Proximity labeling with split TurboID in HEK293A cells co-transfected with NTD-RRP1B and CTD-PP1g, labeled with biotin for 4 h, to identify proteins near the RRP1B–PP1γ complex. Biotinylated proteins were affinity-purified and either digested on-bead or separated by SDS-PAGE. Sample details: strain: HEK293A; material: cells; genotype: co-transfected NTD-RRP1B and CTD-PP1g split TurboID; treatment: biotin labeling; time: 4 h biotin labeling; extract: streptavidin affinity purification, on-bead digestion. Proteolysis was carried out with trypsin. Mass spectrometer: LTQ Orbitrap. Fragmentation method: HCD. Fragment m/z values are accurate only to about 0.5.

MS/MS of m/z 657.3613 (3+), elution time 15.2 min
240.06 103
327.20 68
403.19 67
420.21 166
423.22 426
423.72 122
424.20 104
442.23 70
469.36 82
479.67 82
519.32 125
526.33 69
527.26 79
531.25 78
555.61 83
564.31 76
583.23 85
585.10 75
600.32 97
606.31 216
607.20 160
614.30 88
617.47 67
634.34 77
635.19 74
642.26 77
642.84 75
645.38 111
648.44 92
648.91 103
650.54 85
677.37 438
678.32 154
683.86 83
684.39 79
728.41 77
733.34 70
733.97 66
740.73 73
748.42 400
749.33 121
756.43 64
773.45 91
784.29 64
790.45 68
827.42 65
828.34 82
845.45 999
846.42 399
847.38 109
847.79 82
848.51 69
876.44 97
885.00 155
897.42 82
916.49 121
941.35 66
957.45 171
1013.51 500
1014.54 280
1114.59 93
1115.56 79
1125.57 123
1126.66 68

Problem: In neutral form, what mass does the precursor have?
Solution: That works out to 1969.062 Da: (m/z − 1.00728) × 3.

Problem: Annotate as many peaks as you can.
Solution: 420.21 = y4 | 519.32 = y5 | 606.31 = y6 | 677.37 = y7 | 748.42 = y8 | 845.45 = y9 | 423.22 = y9^2 | 916.49 = y10 | 1013.51 = y11 | 1114.59 = y12 | 442.23 = b4 | 600.32 = b6 | 728.41 = b7 | 957.45 = b9 | 1125.57 = b11 | 403.19 = y4-NH3 | 827.42 = y9-H2O | 583.23 = b6-NH3 | 678.32 = y7 13C | 749.33 = y8 13C | 846.42 = y9 13C | 1014.54 = y11 13C | 1115.56 = y12 13C | 1126.66 = b11 13C

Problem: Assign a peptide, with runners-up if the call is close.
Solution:
1. ALKESAKQTPAPAASVTGSR [99%]

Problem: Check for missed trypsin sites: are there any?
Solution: The count is 2, after K3 and K7.

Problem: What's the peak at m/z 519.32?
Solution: The ion at m/z 519.32 is y5, corresponding to the last 5 residues (VTGSR), charge 1+.

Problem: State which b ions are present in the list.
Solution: b4, b6, b7, b9 and b11.